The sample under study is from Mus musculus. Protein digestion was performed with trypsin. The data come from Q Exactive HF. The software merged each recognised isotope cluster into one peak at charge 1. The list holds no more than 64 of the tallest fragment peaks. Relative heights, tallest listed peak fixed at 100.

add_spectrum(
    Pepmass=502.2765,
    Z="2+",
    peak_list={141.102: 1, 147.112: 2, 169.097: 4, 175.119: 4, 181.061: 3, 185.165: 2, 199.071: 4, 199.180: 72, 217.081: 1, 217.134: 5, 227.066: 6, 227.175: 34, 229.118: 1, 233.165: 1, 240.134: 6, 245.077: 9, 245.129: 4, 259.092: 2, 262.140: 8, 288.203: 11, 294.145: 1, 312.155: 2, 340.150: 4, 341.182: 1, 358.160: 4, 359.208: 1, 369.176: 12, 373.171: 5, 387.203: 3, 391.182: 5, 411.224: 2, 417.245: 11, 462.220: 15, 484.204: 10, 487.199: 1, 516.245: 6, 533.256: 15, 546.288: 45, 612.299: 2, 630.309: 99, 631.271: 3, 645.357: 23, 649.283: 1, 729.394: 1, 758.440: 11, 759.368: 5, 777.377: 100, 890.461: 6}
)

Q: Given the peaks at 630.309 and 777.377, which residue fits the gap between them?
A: Peak-to-peak difference 147.068; matches phenylalanine (F), residue mass 147.068.

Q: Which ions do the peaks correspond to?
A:
- internal-PA-CO, 141.10
- y1, 147.11
- internal-PA, 169.10
- a2, 199.18
- internal-ED-CO, 217.08
- internal-FP-CO, 217.13
- internal-ED-H2O, 227.07
- b2, 227.18
- internal-PAA, 240.13
- internal-ED, 245.08
- internal-FP, 245.13
- y2, 262.14
- internal-PAAE, 369.18
- y3-H2O, 373.17
- internal-FPAA, 387.20
- y3, 391.18
- y4, 462.22
- internal-PAAED, 484.20
- y5, 533.26
- y6-H2O, 612.30
- y6, 630.31
- y7-H2O, 759.37
- y7, 777.38
- y8, 890.46

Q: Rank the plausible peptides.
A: IIFPAAEDK (99%)